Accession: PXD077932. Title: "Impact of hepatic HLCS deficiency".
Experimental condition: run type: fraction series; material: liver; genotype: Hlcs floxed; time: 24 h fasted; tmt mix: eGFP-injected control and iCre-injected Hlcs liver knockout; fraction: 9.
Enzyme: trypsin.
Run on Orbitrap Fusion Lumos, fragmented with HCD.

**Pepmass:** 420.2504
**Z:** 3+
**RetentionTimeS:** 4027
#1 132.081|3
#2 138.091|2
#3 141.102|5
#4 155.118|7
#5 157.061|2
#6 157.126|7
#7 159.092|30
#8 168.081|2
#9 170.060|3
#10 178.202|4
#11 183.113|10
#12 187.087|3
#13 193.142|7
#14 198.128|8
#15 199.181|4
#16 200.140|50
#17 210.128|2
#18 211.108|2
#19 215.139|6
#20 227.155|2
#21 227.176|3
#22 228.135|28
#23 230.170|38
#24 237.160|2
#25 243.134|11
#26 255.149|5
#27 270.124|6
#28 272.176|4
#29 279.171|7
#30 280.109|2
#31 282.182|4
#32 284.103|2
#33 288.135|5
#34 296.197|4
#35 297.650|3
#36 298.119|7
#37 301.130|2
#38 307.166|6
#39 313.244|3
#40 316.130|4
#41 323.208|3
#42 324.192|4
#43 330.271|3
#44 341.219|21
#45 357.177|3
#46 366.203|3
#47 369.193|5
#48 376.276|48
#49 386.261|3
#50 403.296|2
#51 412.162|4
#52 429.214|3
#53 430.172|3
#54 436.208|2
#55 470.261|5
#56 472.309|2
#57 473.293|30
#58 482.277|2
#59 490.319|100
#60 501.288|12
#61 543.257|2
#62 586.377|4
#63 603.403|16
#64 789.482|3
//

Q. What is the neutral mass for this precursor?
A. With 1.00728 as the proton mass, (m/z − 1.00728) × 3 = 1257.729 Da.

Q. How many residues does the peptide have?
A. Length: 8 residues.

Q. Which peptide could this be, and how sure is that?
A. NLIEWLNK[TMT6plex] (confidence 99%)

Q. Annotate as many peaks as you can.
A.
159.09	immonium W
199.18	internal-LI-CO
200.14	a2
211.11	b2-NH3
215.14	internal-IE-CO
227.18	internal-LI
228.14	b2
230.17	whole tag
243.13	internal-IE
288.14	internal-EW-CO
298.12	internal-EW-H2O
316.13	internal-EW
323.21	b3-H2O
324.19	b3-NH3
341.22	b3
376.28	y1
429.21	internal-IEW
470.26	b4
472.31	y2-H2O
473.29	y2-NH3
490.32	y2
543.26	internal-EWLN
586.38	y3-NH3
603.40	y3
789.48	y4

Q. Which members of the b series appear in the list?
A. b2, b3 and b4.

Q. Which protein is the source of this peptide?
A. Carboxymethylenebutenolidase homolog (Cmbl, Q8R1G2), residues 236 to 243.